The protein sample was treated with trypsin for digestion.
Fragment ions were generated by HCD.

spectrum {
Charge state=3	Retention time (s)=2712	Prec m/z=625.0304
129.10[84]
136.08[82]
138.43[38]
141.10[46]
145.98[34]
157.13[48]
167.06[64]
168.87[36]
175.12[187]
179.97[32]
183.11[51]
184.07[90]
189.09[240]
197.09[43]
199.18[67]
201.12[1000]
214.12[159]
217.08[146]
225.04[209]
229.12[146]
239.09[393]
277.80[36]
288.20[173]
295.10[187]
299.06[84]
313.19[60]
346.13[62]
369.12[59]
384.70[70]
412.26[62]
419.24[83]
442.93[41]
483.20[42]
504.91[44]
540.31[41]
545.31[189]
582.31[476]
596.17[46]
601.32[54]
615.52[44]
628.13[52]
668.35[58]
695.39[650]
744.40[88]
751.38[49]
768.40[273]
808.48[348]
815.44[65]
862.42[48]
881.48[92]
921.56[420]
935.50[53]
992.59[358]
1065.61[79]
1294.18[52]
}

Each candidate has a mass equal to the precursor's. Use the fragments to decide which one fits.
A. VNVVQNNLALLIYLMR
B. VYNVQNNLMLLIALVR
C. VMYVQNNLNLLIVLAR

A fits best.

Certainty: 98%
Peak assignments: Y immonium at 136.08 | y1 at 175.12 | b2-NH3 at 197.09 | b2 at 214.12 | b3 at 313.19 | b4 at 412.26 | y3 at 419.24 | b5 at 540.31 | y4 at 582.31 | y5 at 695.39 | b7-NH3 at 751.38 | b7 at 768.40 | y6 at 808.48 | b8 at 881.48 | y7 at 921.56 | b9-NH3 at 935.50 | y8 at 992.59 | b10 at 1065.61